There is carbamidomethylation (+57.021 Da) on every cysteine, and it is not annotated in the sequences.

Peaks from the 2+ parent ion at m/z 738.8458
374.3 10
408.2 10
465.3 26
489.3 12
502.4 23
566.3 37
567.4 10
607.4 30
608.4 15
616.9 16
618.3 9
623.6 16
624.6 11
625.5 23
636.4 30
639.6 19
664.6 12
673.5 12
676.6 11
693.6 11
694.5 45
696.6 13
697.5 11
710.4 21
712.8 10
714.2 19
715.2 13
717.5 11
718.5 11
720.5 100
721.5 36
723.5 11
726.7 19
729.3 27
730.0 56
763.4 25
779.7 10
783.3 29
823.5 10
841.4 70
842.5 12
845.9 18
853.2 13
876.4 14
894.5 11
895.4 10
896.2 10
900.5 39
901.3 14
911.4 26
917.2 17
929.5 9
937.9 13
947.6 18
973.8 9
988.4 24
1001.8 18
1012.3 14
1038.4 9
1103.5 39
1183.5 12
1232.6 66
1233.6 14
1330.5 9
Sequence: MIEDFFQTGNFK, probability 99%
Monoisotopic mass: 1475.6755 Da
Order taken from the database: none
Annotation: 374.3 b3; 408.2 y3; 465.3 y4; 489.3 b4; 566.3 y5; 567.4 y5 iso1; 616.9 y10(2+); 618.3 b5-H2O; 636.4 b5; 673.5 y11(2+); 694.5 y6; 730.0 precursor-H2O(2+); 783.3 b6; 841.4 y7; 842.5 y7 iso1; 911.4 b7; 988.4 y8; 1103.5 y9; 1183.5 b10; 1232.6 y10; 1233.6 y10 iso1; 1330.5 b11

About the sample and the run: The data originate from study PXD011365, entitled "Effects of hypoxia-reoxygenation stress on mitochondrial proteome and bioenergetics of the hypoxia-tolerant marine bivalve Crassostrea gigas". The sample material stems from Magallana gigas. Recorded for this sample: material: gill mitochondria; extract: phosphoprotein-enriched mitochondrial proteins. Digestion: trypsin. Fragment tolerance: 0.5 m/z.